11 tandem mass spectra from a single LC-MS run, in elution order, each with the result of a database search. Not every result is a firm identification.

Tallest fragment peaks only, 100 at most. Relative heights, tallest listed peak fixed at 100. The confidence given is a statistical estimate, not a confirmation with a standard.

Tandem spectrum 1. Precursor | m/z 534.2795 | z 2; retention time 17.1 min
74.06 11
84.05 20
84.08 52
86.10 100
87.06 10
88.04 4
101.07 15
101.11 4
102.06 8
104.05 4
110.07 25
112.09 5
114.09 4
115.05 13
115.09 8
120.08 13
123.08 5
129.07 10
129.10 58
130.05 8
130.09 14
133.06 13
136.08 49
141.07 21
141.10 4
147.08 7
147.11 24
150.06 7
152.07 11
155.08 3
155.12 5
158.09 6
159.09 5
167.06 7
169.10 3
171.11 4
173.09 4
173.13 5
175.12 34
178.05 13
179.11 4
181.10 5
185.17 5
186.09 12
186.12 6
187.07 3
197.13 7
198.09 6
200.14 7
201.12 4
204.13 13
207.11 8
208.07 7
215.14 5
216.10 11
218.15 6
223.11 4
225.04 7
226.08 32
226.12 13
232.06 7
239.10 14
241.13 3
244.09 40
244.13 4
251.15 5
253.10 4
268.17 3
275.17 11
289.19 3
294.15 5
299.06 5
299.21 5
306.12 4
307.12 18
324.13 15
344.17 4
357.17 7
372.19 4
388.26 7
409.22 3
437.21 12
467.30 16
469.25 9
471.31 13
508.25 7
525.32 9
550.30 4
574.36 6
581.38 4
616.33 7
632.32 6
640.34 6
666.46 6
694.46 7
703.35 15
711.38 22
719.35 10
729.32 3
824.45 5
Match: (+27.99)-SQIADHLAGK (confidence 85%)
Mass error: +3.5 ppm | Species: Nitrospira moscoviensis
Fragment assignments:
mz,ion
86.10,Imm-L/I
129.10,y1-H2O+
84.08,Imm-K-NH3
244.09,b2+
226.08,b2-H2O+
110.07,Imm-H
147.11,y1+
711.38,y7+
84.05,Imm-Q-NH3
101.07,Imm-Q
324.13,internal ADH
130.09,y1-NH3+
204.13,y2+
437.21,internal IADH
216.10,a2+
275.17,y3+
525.32,y5+
388.26,y4+
357.17,b3+
186.12,y2-H2O+
640.34,y6+
101.11,Imm-K
88.04,a1+

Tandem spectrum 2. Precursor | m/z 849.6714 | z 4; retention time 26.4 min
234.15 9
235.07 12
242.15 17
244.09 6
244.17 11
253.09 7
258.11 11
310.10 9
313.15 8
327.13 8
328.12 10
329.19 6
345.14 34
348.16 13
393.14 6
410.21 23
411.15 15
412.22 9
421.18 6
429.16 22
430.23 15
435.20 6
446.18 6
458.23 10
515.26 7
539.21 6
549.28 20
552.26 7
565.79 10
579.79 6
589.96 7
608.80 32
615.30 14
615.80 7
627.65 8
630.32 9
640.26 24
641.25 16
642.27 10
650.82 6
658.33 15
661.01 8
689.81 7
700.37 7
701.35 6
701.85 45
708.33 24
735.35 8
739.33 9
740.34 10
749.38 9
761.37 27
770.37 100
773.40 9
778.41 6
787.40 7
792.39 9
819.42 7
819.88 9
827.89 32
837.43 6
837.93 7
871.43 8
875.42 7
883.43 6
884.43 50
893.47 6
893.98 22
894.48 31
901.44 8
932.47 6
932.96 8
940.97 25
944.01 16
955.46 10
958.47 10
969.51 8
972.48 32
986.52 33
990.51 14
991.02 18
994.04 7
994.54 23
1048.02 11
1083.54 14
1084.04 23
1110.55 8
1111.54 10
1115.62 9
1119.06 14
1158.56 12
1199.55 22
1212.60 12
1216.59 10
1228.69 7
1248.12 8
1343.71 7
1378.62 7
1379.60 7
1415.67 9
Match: TGADLSNKNAWAADVIIDHSVPGNENRPNYR with an M+1 precursor (confidence 99%)
Species: Nitrospira moscoviensis
Fragment assignments:
mz,ion
770.37,y13++
884.43,y15++
701.85,y12++
345.14,b4+
827.89,y14++
972.48,b10+
608.80,y10++
761.37,y13-H2O++
940.97,y16++
708.33,b14++
410.21,y6++
1084.04,y19++ iso1
1199.55,y10-NH3+
549.28,y4+
991.02,y17++ iso1
430.23,a5+
658.33,y11++
1119.06,y20++
1083.54,y19++
615.30,b12++
990.51,y17++
1158.56,b11+
1048.02,y18++
258.11,internal AAD
642.27,b7-NH3+
458.23,b5+
955.46,b10-NH3+
1216.59,y10+
1415.67,b14+
901.44,b9+
1110.55,y20-NH3++
327.13,b4-H2O+
627.65,y16+++
552.26,y14+++
819.42,y6+
589.96,y15+++
875.42,y15-H2O++
787.40,b8+
253.09,internal DH
932.47,y16-NH3++
883.43,b9-H2O+
435.20,y3-NH3+
579.79,b11++
244.09,internal NE
650.82,b13++

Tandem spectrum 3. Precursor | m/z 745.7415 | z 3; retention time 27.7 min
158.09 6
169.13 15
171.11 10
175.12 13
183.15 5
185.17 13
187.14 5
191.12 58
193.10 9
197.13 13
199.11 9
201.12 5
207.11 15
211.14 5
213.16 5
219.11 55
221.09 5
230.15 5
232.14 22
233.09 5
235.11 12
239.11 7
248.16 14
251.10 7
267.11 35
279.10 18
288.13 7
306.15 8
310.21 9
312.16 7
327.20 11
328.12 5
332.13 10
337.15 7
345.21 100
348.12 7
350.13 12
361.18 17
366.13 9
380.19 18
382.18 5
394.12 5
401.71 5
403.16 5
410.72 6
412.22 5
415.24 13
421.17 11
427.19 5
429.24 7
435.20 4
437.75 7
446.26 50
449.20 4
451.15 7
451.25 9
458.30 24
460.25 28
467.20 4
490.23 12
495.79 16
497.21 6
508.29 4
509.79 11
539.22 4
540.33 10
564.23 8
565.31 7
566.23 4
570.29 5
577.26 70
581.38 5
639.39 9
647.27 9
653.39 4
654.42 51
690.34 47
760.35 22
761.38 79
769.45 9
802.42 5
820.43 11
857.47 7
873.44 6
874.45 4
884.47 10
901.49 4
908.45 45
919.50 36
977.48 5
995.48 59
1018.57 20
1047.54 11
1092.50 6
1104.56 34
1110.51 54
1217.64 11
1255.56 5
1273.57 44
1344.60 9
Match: (+27.99)-THLKGPTGVVIGYDDPVLPTK (confidence 70%); else T(+27.99)HLKGPTGVVIGYDDPVLPTK (confidence 10%)
Same sequence; the site is what is uncertain.
Fragment assignments (best match):
mz,ion
345.21,y3+
654.42,y6+
919.50,b9+
267.11,b2+
1104.56,y10+
460.25,b9++
458.30,y4+
1018.57,b10+
380.19,b3+
248.16,y2+
1217.64,y11+
820.43,b8+
327.20,y3-H2O+
509.79,b10++
1047.54,y9+
884.47,y8+
769.45,y7+
451.25,b9-H2O++
310.21,internal PVL
451.15,internal GYDD
239.11,a2+
312.16,internal DPV
565.31,b5+
410.72,b8++
427.19,internal DDPV
394.12,internal YDD
401.71,b8-H2O++
328.12,internal DDP
230.15,y2-H2O+
802.42,b8-H2O+
901.49,b9-H2O+
508.29,b4+
449.20,internal IGYD

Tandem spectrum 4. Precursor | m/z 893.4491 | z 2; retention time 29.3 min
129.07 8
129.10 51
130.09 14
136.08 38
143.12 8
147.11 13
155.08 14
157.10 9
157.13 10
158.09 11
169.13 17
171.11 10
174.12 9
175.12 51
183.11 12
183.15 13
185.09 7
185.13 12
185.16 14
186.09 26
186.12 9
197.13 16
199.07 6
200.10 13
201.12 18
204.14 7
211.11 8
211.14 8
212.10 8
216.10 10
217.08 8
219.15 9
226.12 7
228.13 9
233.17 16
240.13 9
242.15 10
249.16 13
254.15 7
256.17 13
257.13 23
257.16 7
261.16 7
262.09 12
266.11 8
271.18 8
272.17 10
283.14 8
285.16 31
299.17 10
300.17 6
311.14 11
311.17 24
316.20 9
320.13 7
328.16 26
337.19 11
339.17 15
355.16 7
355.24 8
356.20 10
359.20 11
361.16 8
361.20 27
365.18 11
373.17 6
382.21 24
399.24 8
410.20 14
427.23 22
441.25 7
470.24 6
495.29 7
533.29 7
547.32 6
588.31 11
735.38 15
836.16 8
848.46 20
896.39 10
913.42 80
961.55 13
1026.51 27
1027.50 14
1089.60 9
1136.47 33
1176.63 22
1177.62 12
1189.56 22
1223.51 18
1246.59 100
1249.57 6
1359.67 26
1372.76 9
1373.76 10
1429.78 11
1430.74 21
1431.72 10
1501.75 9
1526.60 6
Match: VGQAAIGYIPTD(-18.01)QEWR (confidence 50%); else VGQAAIGYIPT(-18.01)DQEWR (confidence 25%); else VGQAAIGYIPTDQE(-18.01)WR (confidence 10%)
Same sequence; the site is what is uncertain.
Fragment assignments (best match):
mz,ion
1246.59,y10+
913.42,y7+
175.12,y1+
129.10,a2+
136.08,Imm-Y
285.16,b3+
361.20,y2+
1026.51,y8+
1359.67,y11+
328.16,internal GQAA
257.13,internal GQA
1189.56,y9+
427.23,b5+
339.17,b4-NH3+
410.20,b5-NH3+
256.17,internal AAI
158.09,y1-NH3+
242.15,internal AIG
356.20,b4+
896.39,y7-NH3+
157.10,b2+
1501.75,y13+
399.24,a5+
257.16,a3+

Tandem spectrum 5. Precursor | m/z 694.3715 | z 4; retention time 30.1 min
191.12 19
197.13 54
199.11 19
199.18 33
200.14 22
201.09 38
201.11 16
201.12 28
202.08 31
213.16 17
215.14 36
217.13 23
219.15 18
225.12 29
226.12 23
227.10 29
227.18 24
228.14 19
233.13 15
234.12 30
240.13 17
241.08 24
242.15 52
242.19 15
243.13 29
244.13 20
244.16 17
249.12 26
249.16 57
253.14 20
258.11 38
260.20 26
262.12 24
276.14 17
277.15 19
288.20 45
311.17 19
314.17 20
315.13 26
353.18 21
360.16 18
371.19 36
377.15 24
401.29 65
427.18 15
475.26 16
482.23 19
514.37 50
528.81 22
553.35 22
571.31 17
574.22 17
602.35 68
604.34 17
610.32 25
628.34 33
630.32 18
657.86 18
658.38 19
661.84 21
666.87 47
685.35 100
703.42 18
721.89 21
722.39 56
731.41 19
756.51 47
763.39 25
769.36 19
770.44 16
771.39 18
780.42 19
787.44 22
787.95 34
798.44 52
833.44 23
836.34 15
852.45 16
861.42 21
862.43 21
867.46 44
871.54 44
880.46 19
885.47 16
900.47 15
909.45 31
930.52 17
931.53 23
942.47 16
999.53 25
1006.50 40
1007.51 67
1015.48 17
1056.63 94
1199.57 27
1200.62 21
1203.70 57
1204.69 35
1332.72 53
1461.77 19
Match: KALEAN(+0.98)GLSNAELQEFGQDNKLLIR with an M+2 precursor (confidence 90%)
Species: Nitrospira moscoviensis
Fragment assignments:
mz,ion
685.35,b7+
1056.63,y9+
602.35,y10++
401.29,y3+
1203.70,y10+
722.39,y12-NH3++
1332.72,y11+
798.44,b8+
514.37,y4+
666.87,y11++
756.51,y6+
288.20,y2+
867.46,b9-H2O+
871.54,y7+
371.19,internal ELQ
628.34,b6+
315.13,internal NAE
610.32,b6-H2O+
528.81,y9++
200.14,b2+
787.44,y13++
721.89,y12-H2O++
353.18,internal ELQ-H2O
314.17,internal ALE
780.42,b8-H2O+
657.86,y11-H2O++
942.47,b18-H2O++
885.47,b9+

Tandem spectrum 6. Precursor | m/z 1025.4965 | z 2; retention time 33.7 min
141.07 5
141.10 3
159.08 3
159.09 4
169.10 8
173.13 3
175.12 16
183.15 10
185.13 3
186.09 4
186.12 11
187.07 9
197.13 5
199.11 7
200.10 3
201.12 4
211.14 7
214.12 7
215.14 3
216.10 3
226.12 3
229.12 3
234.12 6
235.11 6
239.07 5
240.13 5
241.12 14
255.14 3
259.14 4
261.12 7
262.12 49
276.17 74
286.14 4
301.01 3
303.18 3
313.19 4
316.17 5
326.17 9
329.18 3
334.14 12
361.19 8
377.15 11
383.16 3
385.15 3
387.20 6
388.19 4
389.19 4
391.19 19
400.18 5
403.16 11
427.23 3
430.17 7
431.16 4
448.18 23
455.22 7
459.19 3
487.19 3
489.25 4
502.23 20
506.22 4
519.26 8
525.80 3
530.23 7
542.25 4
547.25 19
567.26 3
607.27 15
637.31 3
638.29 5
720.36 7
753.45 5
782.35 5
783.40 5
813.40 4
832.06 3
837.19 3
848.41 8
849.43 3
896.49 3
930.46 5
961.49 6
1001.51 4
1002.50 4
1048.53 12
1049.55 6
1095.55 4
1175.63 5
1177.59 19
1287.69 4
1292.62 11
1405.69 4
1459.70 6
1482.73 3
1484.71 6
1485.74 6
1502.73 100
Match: ADFNVPLDESLQITDDTR with an M+1 precursor (confidence 99%)
Species: Nitrospira moscoviensis
Fragment assignments:
mz,ion
1502.73,y13+
276.17,y2+
262.12,internal FN
448.18,b4+
1177.59,y10+
391.19,y3+
547.25,b5+
175.12,y1+
607.27,y5+
1048.53,y9+
334.14,b3+
186.12,internal NV-CO
377.15,internal DFN
1292.62,y11+
183.15,internal PL-CO
187.07,b2+
326.17,internal PLD
848.41,y7+
519.26,a5+
361.19,internal FNV
214.12,internal NV
530.23,b5-NH3+
211.14,internal PL
720.36,y6+
430.17,b4-H2O+
455.22,internal PLDE
961.49,y8+
234.12,internal FN-CO
1484.71,y13-H2O+
638.29,y11-NH3++
197.13,internal VP
259.14,y2-NH3+
542.25,internal PLDES
1405.69,y12+
506.22,y4+
201.12,internal SL
431.16,b4-NH3+
215.14,internal IT
159.08,a2+
849.43,y15-H2O++
229.12,internal LD
173.13,internal SL-CO

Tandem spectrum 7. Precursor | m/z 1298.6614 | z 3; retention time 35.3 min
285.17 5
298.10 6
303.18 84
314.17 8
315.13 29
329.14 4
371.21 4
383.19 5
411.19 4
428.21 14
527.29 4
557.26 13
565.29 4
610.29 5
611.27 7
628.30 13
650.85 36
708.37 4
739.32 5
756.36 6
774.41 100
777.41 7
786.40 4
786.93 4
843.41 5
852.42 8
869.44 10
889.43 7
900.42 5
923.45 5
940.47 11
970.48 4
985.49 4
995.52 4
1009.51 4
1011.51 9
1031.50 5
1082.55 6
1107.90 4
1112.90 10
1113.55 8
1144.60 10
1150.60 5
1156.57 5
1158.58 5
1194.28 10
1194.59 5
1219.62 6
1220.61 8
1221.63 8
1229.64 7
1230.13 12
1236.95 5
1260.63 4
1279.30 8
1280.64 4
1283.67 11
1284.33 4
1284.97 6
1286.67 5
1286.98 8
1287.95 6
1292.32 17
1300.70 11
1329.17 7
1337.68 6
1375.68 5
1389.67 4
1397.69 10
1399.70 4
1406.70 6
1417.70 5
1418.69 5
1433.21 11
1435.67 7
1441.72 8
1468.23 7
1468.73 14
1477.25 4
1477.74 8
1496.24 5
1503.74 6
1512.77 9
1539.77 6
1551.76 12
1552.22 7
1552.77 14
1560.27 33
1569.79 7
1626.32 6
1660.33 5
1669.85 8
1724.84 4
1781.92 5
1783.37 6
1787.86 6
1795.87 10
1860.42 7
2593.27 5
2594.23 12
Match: NAELEAQLAAAHSEASGLLTASGERDRLAADLSAAEQR with an M+1 precursor (confidence 99%)
Species: Nitrospira moscoviensis
Fragment assignments:
mz,ion
774.41,y7+
303.18,y2+
650.85,y12++
1560.27,b31++
315.13,b3+
1292.32,parent-H2O+++
428.21,b4+
1468.73,y29-NH3++
557.26,b5+
628.30,b6+
1230.13,y24++ iso1
1551.76,b31-NH3++
940.47,b9+
1283.67,y12-NH3+
1300.70,y12+
1433.21,y28-NH3++
1397.69,y13-H2O+
869.44,b8+
1795.87,b36++
1144.60,y11+
1512.77,y30++
1011.51,b10+
1220.61,y24-H2O++
314.17,internal AEL
1441.72,y28++
852.42,b8-NH3+
1229.64,y24++
1329.17,y26-NH3++
611.27,b6-NH3+
777.41,y14-H2O++
1468.23,y29-H2O++
889.43,y8+
1435.67,b14+
1337.68,y26++
756.36,b7+
1082.55,b11+
298.10,b3-NH3+
1503.74,y30-H2O++
1219.62,b12+
1150.60,y22++
610.29,b6-H2O+
285.17,y2-H2O+
923.45,b9-NH3+
2593.27,b26+
739.32,b7-NH3+
1660.33,b33++
1031.50,y10+
708.37,y13++
1724.84,y34-NH3++
411.19,b4-NH3+
786.40,y14++
1477.25,y29++
329.14,internal EAQ

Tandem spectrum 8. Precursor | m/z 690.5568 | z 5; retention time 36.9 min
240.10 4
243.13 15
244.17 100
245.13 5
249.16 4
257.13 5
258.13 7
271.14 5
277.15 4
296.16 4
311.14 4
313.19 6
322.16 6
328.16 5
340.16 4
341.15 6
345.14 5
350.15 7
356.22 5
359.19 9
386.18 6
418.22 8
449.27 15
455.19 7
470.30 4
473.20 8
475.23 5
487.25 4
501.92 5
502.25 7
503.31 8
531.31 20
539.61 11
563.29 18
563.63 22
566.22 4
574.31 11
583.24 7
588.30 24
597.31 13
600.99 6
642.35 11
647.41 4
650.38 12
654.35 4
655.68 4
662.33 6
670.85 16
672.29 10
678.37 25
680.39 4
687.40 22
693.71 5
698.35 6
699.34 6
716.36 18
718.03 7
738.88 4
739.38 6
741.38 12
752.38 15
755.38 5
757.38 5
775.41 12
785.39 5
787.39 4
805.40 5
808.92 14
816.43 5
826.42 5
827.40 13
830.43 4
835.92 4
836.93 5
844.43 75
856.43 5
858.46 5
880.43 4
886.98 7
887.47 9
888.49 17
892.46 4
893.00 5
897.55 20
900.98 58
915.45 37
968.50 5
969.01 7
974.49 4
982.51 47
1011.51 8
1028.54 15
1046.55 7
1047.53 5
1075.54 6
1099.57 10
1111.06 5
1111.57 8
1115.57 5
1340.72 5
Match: KVGEIDNRGSHFYLALYWAQALAQQTQDPK with an M+1 precursor (confidence 95%)
Species: Nitrospira moscoviensis
Fragment assignments:
mz,ion
244.17,y2+
900.98,b16++
982.51,b17++
915.45,y8+
588.30,y5+
563.63,b15+++ iso1
563.29,b15+++
716.36,y6+
243.13,internal EI
1028.54,y9+
752.38,b13++
808.92,b14++
597.31,b11++
827.40,y7-NH3+
539.61,b14+++
642.35,b6+
1099.57,y10+
359.19,y3+
1111.57,b19++ iso1
473.20,internal QTQD
1011.51,y9-NH3+
258.13,internal WA
350.15,internal YW
502.25,b13+++ iso1
699.34,y6-NH3+
1075.54,b18++
341.15,internal QDP
698.35,y6-H2O+
662.33,b12-NH3++
322.16,internal YW-CO
386.18,internal WAQ
313.19,internal QAL
600.99,b16+++
501.92,b13+++
328.16,internal AQQ
345.14,internal TQD
1111.06,b19++
257.13,internal QQ
826.42,y7-H2O+
271.14,internal AQA
487.25,y4+
249.16,internal YL-CO
277.15,internal YL
311.14,internal FY
835.92,b15-NH3++
892.46,b16-NH3++
974.49,y25+++

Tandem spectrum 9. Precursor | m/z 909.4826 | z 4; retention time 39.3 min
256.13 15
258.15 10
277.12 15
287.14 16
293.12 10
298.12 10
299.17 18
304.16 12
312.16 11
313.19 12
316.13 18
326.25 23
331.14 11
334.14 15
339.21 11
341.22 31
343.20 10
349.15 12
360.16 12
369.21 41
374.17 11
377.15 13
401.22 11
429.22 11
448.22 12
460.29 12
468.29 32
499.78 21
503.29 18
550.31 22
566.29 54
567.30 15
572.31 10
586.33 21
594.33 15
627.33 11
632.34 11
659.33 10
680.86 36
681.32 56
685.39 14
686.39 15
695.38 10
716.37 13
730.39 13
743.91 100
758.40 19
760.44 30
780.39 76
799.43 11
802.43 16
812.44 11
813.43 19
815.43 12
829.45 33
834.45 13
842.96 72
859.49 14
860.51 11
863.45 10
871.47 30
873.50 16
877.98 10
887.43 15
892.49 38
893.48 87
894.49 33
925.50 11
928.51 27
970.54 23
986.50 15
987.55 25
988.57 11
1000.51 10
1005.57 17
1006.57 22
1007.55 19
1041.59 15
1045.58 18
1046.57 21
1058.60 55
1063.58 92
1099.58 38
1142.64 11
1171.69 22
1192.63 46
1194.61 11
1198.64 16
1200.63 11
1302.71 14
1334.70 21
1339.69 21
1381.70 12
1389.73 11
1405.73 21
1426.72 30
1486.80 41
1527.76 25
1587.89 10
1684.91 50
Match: VLLMEVSGVISSQEGDGFVPTPSMIANIKEQLSR with an M+3 precursor (confidence 98%)
Species: Nitrospira moscoviensis
Fragment assignments:
mz,ion
743.91,y13++
842.96,y15++
1058.60,y9+
1684.91,y15+
1486.80,y13+
892.49,y16++
829.45,b8+
760.44,y6+
928.51,b9+
987.55,y8+
326.25,b3+
970.54,y8-NH3+
1171.69,y10+
586.33,b5+
503.29,y4+
316.13,internal PSM
299.17,internal IAN
873.50,y7+
1041.59,b10+
686.39,b6+ iso1
685.39,b6+
1302.71,y11+
377.15,internal GDGF
834.45,y15-NH3++
360.16,internal MEV
374.17,internal LME
1389.73,y12+
632.34,y5+
298.12,internal PSM-H2O
343.20,internal VSGV
695.38,y12++

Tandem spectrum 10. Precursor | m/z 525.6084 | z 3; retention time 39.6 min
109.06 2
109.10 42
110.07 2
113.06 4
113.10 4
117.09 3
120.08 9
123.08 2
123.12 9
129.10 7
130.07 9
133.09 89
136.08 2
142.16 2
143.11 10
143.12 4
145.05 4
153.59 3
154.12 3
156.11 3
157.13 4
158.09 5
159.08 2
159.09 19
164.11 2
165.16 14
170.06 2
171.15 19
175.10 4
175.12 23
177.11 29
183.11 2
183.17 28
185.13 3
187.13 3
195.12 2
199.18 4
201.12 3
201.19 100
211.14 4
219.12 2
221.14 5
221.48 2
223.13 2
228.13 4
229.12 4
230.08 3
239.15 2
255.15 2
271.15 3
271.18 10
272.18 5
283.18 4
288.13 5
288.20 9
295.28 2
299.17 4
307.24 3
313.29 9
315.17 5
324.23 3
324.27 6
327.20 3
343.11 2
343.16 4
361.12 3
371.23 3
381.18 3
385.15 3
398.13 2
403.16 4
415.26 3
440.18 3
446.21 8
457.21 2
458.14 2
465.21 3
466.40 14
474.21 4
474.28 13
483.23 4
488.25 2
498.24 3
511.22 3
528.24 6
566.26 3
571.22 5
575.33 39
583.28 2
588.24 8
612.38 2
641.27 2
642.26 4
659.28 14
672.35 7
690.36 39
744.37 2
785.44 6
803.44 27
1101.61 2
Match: MN(+0.98)GGINALLDTWIR (confidence 98%)
Mass error: +7.0 ppm
Fragment assignments:
mz,ion
575.33,y4+
690.36,y5+
803.44,y6+
175.12,y1+
159.09,Imm-W
659.28,b7+
474.28,y3+
271.18,y2-NH3+
288.20,y2+
588.24,b6+
672.35,y5-H2O+
785.44,y6-H2O+
158.09,y1-NH3+
571.22,b6-NH3+
299.17,internal INA
343.16,internal N(+0.98)GGI
228.13,internal GGI
642.26,b7-NH3+
403.16,internal DTW
230.08,internal N(+0.98)GG
361.12,b4+
385.15,internal DTW-H2O
641.27,b7-H2O+
343.11,b4-H2O+
1101.61,y9+

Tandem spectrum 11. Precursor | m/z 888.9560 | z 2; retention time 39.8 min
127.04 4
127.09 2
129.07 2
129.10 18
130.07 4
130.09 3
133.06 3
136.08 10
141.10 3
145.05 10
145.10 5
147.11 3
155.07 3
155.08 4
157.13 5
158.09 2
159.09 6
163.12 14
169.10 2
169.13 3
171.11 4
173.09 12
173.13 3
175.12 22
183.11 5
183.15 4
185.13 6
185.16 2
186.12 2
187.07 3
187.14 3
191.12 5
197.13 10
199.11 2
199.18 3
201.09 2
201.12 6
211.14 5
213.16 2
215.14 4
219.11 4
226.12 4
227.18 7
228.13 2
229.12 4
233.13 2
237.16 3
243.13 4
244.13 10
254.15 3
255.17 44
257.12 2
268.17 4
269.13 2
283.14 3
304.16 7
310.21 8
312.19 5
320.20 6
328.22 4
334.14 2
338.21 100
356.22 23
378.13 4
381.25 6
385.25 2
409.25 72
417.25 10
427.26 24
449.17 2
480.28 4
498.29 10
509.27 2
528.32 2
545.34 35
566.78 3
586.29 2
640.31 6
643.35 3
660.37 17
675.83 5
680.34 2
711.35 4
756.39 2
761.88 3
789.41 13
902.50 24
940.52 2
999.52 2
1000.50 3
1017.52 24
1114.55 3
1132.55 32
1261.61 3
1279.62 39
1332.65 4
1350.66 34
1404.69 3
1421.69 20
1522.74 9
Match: (+27.99)-ILTAAFDDLEDKIER (confidence 85%)
Mass error: +1.9 ppm | Species: Nitrospira moscoviensis
Fragment assignments:
mz,ion
338.21,b3-H2O+
409.25,b4-H2O+
255.17,b2+
1279.62,y10+
545.34,y4+
1350.66,y11+
1132.55,y9+
902.50,y7+
1017.52,y8+
427.26,b4+
356.22,b3+
175.12,y1+
1421.69,y12+
660.37,y5+
789.41,y6+
173.09,internal TA
417.25,y3+
498.29,b5+
244.13,internal DK
197.13,internal LT-H2O
1522.74,y13+
304.16,y2+
227.18,a2+
640.31,y10++
201.12,internal DL-CO
145.10,internal TA-CO
675.83,y11++
191.12,internal AF-CO
215.14,internal LT
229.12,internal DL
155.08,internal TA-H2O
243.13,internal LE
328.22,a3+
711.35,y12++
480.28,b5-H2O+
378.13,internal FDD
1332.65,y11-H2O+
219.11,internal AF
237.16,b2-H2O+
1114.55,y9-H2O+
761.88,y13++
566.78,y9++
187.14,internal LT-CO
1000.50,y8-NH3+
1261.61,y10-H2O+
643.35,y5-NH3+
449.17,internal AFDD
509.27,y8++
528.32,y4-NH3+
999.52,y8-H2O+
334.14,internal AFD
158.09,y1-NH3+

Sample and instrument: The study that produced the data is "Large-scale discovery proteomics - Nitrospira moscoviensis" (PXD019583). The sample analysed here came from Nitrospira moscoviensis. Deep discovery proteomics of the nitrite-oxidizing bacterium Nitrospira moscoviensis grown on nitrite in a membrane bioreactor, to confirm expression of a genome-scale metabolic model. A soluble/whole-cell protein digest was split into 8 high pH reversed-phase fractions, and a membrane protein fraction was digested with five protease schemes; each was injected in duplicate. The sample: strain: M-1; genome: NZ_CP011801.1; material: cells; medium: NOB mineral salts medium with nitrite; setting: membrane bioreactor, steady state; extract: membrane protein fraction (DDM solubilised). The digesting enzyme was trypsin. Mass spectrometer: Q Exactive.